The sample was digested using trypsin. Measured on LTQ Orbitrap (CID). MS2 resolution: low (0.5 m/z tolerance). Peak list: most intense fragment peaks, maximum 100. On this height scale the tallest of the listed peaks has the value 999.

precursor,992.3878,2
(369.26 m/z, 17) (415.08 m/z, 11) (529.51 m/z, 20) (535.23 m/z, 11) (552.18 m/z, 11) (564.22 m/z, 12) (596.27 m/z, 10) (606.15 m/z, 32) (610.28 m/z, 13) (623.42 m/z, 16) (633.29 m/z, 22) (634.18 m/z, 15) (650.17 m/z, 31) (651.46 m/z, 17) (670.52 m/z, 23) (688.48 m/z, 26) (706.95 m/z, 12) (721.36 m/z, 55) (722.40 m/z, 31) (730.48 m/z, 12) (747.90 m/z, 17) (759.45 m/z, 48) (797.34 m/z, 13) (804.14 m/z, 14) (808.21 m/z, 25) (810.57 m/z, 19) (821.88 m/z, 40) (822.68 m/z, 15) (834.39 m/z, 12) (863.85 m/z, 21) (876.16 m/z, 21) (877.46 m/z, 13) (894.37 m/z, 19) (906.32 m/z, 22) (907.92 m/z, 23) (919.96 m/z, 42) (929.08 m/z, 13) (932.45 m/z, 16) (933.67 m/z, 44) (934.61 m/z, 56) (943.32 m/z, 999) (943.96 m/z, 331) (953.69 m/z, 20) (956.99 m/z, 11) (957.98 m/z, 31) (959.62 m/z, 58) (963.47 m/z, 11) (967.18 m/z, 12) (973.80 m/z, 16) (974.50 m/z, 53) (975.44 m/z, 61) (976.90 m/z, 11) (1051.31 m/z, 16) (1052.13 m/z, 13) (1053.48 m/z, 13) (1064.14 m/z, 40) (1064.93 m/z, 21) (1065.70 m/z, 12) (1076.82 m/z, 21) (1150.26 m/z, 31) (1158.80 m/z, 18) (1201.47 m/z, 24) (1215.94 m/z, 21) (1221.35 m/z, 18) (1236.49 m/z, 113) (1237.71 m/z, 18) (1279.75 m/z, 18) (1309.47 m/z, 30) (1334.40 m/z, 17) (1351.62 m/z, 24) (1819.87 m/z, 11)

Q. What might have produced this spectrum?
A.
1. [Gln->pyro-Glu]-QPC[Carbamidomethyl]PS[Phospho]DGDMVIDEDKSK, 99%

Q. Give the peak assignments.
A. y5 at 606.15 | y6 +D at 721.36 | y11 at 1236.49 | y12 +D at 1351.62 | y14++ +PS[Phospho] at 808.21 | b5 at 633.29 | b10 at 1150.26 | y14-H3PO4++ at 759.45 | b5-H3PO4 at 535.23 | b6-H3PO4 at 650.17 | parent-H3PO4++ at 943.32 | y6 M+1 at 722.40

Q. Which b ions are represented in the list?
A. b5 and b10.

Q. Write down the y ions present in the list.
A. y5, y6, y11, y12 and y14.

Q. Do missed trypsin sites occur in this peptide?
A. Total missed: 1 (after K15).

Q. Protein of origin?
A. PC4 and SFRS1-interacting protein (Psip1, Q99JF8), residues 201 to 217.